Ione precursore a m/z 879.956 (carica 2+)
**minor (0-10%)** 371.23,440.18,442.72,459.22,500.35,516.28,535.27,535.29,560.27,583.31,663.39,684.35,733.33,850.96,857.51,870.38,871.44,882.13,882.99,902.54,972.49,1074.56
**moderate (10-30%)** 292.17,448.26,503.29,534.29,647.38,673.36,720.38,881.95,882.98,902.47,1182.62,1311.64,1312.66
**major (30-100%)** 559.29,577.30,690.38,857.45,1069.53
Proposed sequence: [Carbamyl]-LYKELPDPQESIQR (confidence 85%)
Elemental formula: C77H123N21O26
Theoretical neutral mass: 1757.8948 Da
Bond coverage: 7 of 13
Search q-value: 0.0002
Neutral mass: 1757.897 Da
Stretches of unproven order: L1-Y2, P8-E10, S11-R14
Fragment ions:
y_9 1069.53
b_5 690.38
y_7 857.45
b_4 577.30
b_4-H2O 559.29
b_7 902.47
y_10 1182.62
a_2 292.17
b_3 448.26
y_4 503.29
b_5-NH3 673.36
int YKEL 534.29
y_12 2+ 720.38
y_11 1311.64
y_8 972.49
b_4-NH3 560.27
int KEL 371.23
y_9 2+ 535.27
precursor-NH3 2+ 871.44
b_7-H2O 2+ 442.72

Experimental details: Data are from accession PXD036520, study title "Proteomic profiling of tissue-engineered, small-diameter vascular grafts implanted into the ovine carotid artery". The sample is from Ovis aries. Digestion enzyme: trypsin. MS used: timsTOF Pro.